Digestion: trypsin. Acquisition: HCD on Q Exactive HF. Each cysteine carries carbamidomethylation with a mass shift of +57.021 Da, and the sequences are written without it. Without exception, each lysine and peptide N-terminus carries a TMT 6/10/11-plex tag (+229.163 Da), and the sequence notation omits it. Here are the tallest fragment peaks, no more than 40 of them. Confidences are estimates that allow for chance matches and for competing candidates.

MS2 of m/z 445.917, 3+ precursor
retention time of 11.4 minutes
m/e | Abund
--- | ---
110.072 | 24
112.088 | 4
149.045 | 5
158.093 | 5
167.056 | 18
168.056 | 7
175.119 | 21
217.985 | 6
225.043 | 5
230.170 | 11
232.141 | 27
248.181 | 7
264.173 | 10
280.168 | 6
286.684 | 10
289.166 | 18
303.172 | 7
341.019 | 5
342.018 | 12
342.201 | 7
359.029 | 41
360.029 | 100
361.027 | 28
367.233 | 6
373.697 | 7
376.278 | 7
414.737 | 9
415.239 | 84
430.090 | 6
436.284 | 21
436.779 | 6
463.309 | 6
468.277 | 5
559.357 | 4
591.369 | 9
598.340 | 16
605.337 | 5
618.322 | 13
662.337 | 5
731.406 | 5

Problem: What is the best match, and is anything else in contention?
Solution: HTHITLDNR
Posterior probability: 99%

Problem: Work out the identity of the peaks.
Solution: imm. H = 110.072, imm. R-NH3 = 112.088, y1-NH3 = 158.093, y1 = 175.119, tag ion = 230.170, y2 = 289.166, b3²⁺ = 303.172, b1 = 367.233, b2 = 468.277, b3 = 605.337, y5 = 618.322, y6 = 731.406

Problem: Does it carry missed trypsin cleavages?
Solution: No, none.

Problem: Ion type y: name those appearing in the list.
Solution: y1, y2, y5 and y6.

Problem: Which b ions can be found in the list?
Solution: b1, b2 and b3.

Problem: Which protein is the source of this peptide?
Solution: E3 ubiquitin-protein ligase HERC2 (Herc2, A0A0G2JUC9), residues 4621 to 4629.